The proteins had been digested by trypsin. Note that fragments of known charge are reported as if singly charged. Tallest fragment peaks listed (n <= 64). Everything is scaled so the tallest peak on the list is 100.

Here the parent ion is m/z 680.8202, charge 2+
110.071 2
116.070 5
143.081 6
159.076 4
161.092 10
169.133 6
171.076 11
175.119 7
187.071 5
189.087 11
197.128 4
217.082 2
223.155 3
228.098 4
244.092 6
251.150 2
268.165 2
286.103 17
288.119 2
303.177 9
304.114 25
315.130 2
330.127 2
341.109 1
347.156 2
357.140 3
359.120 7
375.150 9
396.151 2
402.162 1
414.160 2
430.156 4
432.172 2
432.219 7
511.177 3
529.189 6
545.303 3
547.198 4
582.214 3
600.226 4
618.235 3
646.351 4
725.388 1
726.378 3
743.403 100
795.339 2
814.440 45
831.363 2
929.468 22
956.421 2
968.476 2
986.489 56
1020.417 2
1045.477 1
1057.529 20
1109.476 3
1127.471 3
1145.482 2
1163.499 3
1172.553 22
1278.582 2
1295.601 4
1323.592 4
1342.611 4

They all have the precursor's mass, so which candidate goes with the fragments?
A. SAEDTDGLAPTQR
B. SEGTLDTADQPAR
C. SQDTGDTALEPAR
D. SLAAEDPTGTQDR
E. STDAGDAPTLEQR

Answer: E, STDAGDAPTLEQR. How many b and y ions does each candidate match? 4 for A, 4 for B, 3 for C, 1 for D and 17 for E.

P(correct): 99%
Labelled peaks:
159.08: DA-CO internal
161.09: a2
171.08: b2-H2O
175.12: y1
187.07: DA internal
189.09: b2
217.08: TD internal
244.09: DAG internal
286.10: b3-H2O
288.12: TDA internal
303.18: y2
304.11: b3
315.13: AGDA internal
347.16: a4
357.14: b4-H2O
359.12: DAGD internal
375.15: b4
414.16: b5-H2O
432.17: b5
432.22: y3
529.19: b6-H2O
545.30: y4
547.20: b6
600.23: b7-H2O
618.24: b7
646.35: y5
725.39: y6-H2O
726.38: y6-NH3
743.40: y6
814.44: y7
929.47: y8
968.48: y9-H2O
986.49: y9
1057.53: y10
1172.55: y11